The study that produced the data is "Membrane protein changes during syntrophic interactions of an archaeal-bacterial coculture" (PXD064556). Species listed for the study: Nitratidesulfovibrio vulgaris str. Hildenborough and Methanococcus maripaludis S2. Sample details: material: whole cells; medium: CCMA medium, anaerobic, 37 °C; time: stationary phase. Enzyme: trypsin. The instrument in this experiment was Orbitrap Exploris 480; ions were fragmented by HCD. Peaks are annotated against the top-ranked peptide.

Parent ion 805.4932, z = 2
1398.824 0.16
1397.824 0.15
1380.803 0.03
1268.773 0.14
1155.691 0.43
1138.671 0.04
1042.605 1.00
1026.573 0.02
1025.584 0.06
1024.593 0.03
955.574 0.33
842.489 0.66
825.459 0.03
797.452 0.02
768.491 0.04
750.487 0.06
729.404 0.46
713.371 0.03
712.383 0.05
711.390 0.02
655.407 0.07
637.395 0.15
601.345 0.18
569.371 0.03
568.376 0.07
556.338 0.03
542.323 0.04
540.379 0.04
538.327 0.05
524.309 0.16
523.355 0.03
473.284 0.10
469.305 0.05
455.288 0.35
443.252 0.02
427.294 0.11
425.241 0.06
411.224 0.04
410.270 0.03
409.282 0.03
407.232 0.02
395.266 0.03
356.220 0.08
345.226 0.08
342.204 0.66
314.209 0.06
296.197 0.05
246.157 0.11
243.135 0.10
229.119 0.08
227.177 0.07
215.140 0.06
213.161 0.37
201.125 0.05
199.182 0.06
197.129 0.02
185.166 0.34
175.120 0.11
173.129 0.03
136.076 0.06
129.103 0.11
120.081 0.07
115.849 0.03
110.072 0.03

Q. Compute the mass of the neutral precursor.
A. 1608.972 Da, i.e. (m/z − 1.00728) × 2.

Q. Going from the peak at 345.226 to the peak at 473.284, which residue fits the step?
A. The gap comes to 128.058. The residue that fits is glutamine (Q), residue mass 128.059.

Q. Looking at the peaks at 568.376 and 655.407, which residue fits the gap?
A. The spacing of 87.031 matches serine (S), whose residue mass is 87.032.

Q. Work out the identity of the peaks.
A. 173.129 [int. LS-CO], 175.120 [y1], 185.166 [a2], 199.182 [int. LL-CO], 201.125 [int. LS], 213.161 [b2], 215.140 [int. EL-CO], 227.177 [int. LL], 229.119 [int. VE], 243.135 [int. EL], 246.157 [y2], 314.209 [a3], 342.204 [b3], 345.226 [y3], 356.220 [int. ELL], 427.294 [a4], 443.252 [int. ELLS], 455.288 [b4], 473.284 [y4], 540.379 [a5], 568.376 [b5], 601.345 [y5], 637.395 [b6-H2O], 655.407 [b6], 712.383 [y6-NH3], 729.404 [y6], 768.491 [b7], 825.459 [y7-NH3], 842.489 [y7], 955.574 [y8], 1024.593 [y9-H2O], 1025.584 [y9-NH3], 1042.605 [y9], 1138.671 [y10-NH3], 1155.691 [y10], 1268.773 [y11], 1380.803 [y12-NH3], 1397.824 [y12], 1398.824 [y12 iso1]

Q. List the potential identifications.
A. IVELLSLIQQQVAR, 0.99

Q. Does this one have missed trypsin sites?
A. No missed sites.

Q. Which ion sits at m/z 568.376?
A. The peak at m/z 568.376 is assigned to b5, which represents the first 5 residues (IVELL), charge 1+.

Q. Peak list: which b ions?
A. b2, b3, b4, b5, b6 and b7.